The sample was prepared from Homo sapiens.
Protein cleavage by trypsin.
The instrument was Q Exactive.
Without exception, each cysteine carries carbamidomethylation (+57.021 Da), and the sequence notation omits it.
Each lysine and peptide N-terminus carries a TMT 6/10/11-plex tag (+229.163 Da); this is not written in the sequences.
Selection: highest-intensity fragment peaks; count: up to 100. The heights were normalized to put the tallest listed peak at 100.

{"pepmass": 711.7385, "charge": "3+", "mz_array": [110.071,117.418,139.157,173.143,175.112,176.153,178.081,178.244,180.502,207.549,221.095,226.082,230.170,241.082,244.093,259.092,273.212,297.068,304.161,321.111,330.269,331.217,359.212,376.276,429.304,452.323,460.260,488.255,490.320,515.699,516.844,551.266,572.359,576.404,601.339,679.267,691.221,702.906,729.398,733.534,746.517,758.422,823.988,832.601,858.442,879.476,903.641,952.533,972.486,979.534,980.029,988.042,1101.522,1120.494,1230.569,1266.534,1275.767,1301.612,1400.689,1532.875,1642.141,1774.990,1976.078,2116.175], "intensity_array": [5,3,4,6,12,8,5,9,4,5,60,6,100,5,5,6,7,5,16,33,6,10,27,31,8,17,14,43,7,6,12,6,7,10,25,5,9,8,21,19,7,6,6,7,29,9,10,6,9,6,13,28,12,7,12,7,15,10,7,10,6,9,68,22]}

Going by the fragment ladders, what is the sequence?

The 3+ precursor ion, m/z 711.7385, has neutral mass 2132.194 Da.

We read the y series from the C-terminus, starting from water plus a proton (19.018):
y1 376.276: +357.258 = K(+229.16)
y2 733.534: +357.258 = K(+229.16)
y3 832.601: +99.067 = V
y4 903.641: +71.040 = A
y 1275.767: +372.126 = an unassigned stretch
y 1532.875: +257.108 = a gap that could be A + W, or E + Q
y 1774.990: +242.115 = a gap that could be E + L/I, or N + Q
The last y ion falls 358.21 short of MH+, which corresponds to E with the terminal +229.16

b series, read from the N-terminus, starting from a proton (1.007):
b1 359.212: +358.205 = E with the terminal +229.16
b2 488.255: +129.043 = E
b3 601.339: +113.084 = L/I
b4 729.398: +128.059 = Q
b5 858.442: +129.044 = E
b6 972.486: +114.044 = N
b7 1101.522: +129.036 = E
b8 1230.569: +129.047 = E
b9 1301.612: +71.043 = A
How far from the last b ion to MH+ minus water? 813.58 = an unassigned stretch

The matched peptide reads EEIQENEEAVKK and has a calculated mass of 2132.193 Da. Note that the steps do not separate L from I.

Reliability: 99%
Annotated peaks: 230.170 (tag ion), 488.255 (b2+), 376.276 (y1+), 858.442 (b5+), 359.212 (b1+), 601.339 (b3+), 729.398 (b4+), 733.534 (y2+), 452.323 (y4++), 1275.767 (y7+), 460.260 (a2+), 516.844 (y5++), 1230.569 (b8+), 1101.522 (b7+), 903.641 (y4+), 1532.875 (y9+), 331.217 (a1+), 1301.612 (b9+), 879.476 (b11++), 972.486 (b6+), 1774.990 (y11+), 702.906 (y8++), 832.601 (y3+), 572.359 (y6-H2O++), 758.422 (y9-NH3++), 226.082 (EN-H2O internal), 259.092 (EE internal), 241.082 (EE-H2O internal), 244.093 (EN internal)